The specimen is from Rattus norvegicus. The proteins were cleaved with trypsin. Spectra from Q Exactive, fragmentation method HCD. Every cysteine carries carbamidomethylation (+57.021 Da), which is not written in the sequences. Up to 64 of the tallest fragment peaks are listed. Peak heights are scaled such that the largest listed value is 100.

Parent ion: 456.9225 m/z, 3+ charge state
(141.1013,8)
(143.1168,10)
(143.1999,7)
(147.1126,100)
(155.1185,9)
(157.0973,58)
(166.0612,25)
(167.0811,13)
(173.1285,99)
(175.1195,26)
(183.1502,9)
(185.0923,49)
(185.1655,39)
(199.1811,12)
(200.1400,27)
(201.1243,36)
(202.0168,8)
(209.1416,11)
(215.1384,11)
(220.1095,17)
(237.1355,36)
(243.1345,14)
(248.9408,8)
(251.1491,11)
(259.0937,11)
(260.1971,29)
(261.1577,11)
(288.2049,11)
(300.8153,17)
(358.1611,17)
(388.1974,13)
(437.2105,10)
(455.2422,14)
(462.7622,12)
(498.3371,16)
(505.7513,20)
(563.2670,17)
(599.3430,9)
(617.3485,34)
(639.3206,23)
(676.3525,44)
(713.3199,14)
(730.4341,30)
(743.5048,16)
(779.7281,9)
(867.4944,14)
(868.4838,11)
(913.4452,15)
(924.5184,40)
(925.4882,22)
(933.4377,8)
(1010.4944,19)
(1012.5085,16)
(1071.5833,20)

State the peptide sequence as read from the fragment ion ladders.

For the precursor at m/z 456.9225 in charge state 3+, the neutral mass is 1367.746 Da.

Stepping through the y ions from the C-terminus, beginning from water plus a proton (19.018):
y1 147.1126: +128.0948 = K
y2 260.1971: +113.0845 = L/I
y(n) 617.3485: +357.1514 = a gap, not read here
y(n) 730.4341: +113.0856 = L/I
y(n) 867.4944: +137.0603 = H
y(n) 924.5184: +57.0240 = G
y(n) 1071.5833: +147.0649 = F
Intact peptide (MH+) less the final y ion: 297.17 = a gap, not read here

b ladder, read from the N-terminal end, beginning with a proton (1.007):
b2 185.0923: +184.0850 = a gap that could be P + S
b(n) 639.3206: +454.2283 = a gap, not read here
b(n) 1010.4944: +371.1738 = a gap, not read here
From the last b ion to the whole peptide (MH+, less water): 340.25 = a gap, not read here

Between the cleavages of b 185.0923 and y 1071.5833, by the precursor mass: 113.08 = L/I
Between the cleavages of b 1010.4944 and y 617.3485, by the precursor mass: 258.08 = possibly E + E
Between the cleavages of b 1010.4944 and y 260.1971, by the precursor mass: 99.07 = V

Sequence with mass gaps: <gap 184.0850>LFGHL<gap 258.08>VLK. L is written for L/I.

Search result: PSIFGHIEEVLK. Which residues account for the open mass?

184.0850 = PS (calculated 184.085)
258.08 = EE (calculated 258.085)
The whole peptide comes to 1367.745 Da, against 1367.746 measured.

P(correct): 99%
Peak labels: 147.1126: y1, 260.1971: y2, 617.3485: y5, 730.4341: y6, 867.4944: y7, 924.5184: y8, 462.7622: y8^2+, 1071.5833: y9, 185.0923: b2, 639.3206: b6, 1010.4944: b9, 505.7513: b9^2+, 599.3430: y5-H2O, 167.0811: b2-H2O, 157.0973: a2, 358.1611: int EEV, 455.2422: int IFGH